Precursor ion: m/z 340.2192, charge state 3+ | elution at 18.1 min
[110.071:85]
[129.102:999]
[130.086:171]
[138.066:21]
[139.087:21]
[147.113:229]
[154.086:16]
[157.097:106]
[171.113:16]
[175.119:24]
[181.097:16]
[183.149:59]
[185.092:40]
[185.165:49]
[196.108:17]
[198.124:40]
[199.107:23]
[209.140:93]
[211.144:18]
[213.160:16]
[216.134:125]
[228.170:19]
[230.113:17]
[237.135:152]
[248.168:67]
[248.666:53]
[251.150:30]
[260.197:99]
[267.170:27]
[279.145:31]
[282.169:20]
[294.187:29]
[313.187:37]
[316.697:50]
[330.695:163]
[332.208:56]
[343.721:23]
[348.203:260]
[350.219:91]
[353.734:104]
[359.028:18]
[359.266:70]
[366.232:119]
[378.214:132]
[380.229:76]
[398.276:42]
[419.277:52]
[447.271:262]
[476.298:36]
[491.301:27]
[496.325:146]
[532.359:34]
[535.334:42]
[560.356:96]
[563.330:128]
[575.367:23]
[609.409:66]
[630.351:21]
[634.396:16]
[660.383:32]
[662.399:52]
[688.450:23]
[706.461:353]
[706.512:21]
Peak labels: y1 at 147.113, y2 at 260.197, y3 at 359.266, y4 at 496.325, y4++ at 248.666, y5 at 609.409, y6 at 706.461, y6++ at 353.734, b2 at 185.092, b3 at 313.187, b3++ at 157.097, b6 at 660.383, b6++ at 330.695, b7++ at 380.229, y1-H2O at 129.102, y1-NH3 at 130.086, int. PLH at 348.203, int. LHV at 350.219, int. PLHV at 447.271, int. KPLH at 476.298, int. PLHVI at 560.356, imm. H at 110.071
Suggested sequence: PSKPLHVIK, 0.99
Modifications: none | Molecular formula: C48H83N13O11 | Error: +2.2 ppm | Intensity explained: 66% | Bonds covered: 7 of 8 | Protein match: WD repeat-containing protein 1 (WDR1, O75083) | Organism: Homo sapiens | Observed mass: 1017.636 Da | Stretches of unproven order: P1-S2

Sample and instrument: This sample is of Homo sapiens origin. Fragmentation type: HCD.